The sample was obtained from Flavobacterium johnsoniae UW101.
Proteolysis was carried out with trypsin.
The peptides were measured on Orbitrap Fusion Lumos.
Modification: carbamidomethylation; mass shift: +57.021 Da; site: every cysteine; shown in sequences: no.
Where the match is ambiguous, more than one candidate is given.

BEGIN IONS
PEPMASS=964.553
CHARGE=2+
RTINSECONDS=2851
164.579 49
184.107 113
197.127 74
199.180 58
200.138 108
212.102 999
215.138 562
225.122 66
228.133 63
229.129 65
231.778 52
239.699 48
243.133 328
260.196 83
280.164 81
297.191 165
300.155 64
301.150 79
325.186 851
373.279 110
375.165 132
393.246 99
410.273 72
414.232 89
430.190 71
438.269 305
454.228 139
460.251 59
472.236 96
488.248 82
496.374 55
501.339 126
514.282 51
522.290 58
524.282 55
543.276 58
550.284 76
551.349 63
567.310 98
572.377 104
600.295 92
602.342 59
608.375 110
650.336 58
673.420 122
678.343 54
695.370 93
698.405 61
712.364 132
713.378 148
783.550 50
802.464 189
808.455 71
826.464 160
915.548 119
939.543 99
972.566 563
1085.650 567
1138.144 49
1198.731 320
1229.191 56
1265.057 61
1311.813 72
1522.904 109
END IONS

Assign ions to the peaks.
260.196 y2, 373.279 y3, 501.339 y4, 572.377 y5, 673.420 y6, 802.464 y7, 915.548 y8, 972.566 y9, 1085.650 y10, 1198.731 y11, 1311.813 y12, 1522.904 y14, 243.133 b2, 225.122 b2-18, 712.364 b6-18, 215.138 a2, 300.155 int. GIE, 301.150 int. TAQ, 325.186 int. PNI, 375.165 int. YPN, 414.232 int. TAQI, 430.190 int. ETAQ, 438.269 int. PNII, 488.248 int. IYPN, 551.349 int. PNIIL, 608.375 int. PNIILG

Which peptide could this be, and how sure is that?
EIYPNIILGIETAQIIK
Posterior probability: 0.99

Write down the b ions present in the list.
b2.